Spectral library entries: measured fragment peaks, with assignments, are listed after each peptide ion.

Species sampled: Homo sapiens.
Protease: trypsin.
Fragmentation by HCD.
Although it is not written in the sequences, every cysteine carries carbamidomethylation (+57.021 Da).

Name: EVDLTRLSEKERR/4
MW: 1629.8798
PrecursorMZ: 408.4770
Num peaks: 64
102.055 3 a1
110.072 6
120.081 6
128.107 1
129.102 19
130.086 6
136.076 3
138.092 2
147.113 11
155.118 2
157.133 1
166.114 8 y2^2+
173.129 2
175.119 8 y1
183.113 39
199.181 3
201.123 9 a2
211.108 5 b2-H2O
225.099 1
231.113 6
236.629 1
246.182 2
253.094 3
288.202 1
294.682 8 y4^2+
302.371 4
306.161 3
307.685 4
348.947 1
352.220 2
358.545 6 y8^3+
386.223 1
386.553 3
392.227 34 y9^3+
399.725 3
402.721 2 y6^2+
423.921 2
424.247 3
429.921 35 y10^3+
434.710 3
456.291 3
459.263 4 y7^2+
462.258 8
462.590 13
468.264 100 y11^3+
471.596 5
471.924 1
472.252 6
501.284 7 y12^3+
541.387 1
569.376 8
575.341 7
579.326 4 y9-NH3^2+
591.309 6
614.359 1
614.834 1
616.324 5
623.844 3
637.378 4
640.450 3
668.451 4
669.446 2
703.436 2
815.434 1
Certainty: very high

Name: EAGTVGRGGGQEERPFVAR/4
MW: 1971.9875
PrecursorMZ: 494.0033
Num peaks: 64
102.055 4 a1
113.071 3
129.102 22
130.086 4
131.082 9 int(GT-CO)
147.113 5
155.082 11
159.077 4 int(GT)
173.092 7 a2
175.119 8 y1
183.076 11 b2-H2O
187.144 6
195.113 3
197.129 3
215.139 5
242.187 4
295.140 3
302.380 4
313.151 3
323.135 13
326.171 3
341.145 11 b4-H2O
373.226 4 y6^2+
394.208 6
400.230 5
422.204 3
436.764 3
437.265 7
437.749 17 y7^2+
439.483 8
439.735 6
443.235 4
454.238 3
457.244 3
484.283 14
484.998 4
485.269 5
500.258 3
502.270 4 y8^2+
504.767 4
505.931 100 y14^3+
518.293 3
530.267 9
533.279 3
538.953 72 y15^3+
572.636 14 y16^3+
579.294 3
585.640 9
586.305 7
589.345 5 y5
591.643 56 y17^3+
615.323 13 y18^3+
643.356 5
645.358 3
646.354 4
651.831 7 y12^2+
654.356 3
745.420 16
749.881 3 y14-NH3^2+
758.476 3
760.357 3
772.397 10
872.518 3
873.459 3
Certainty: very high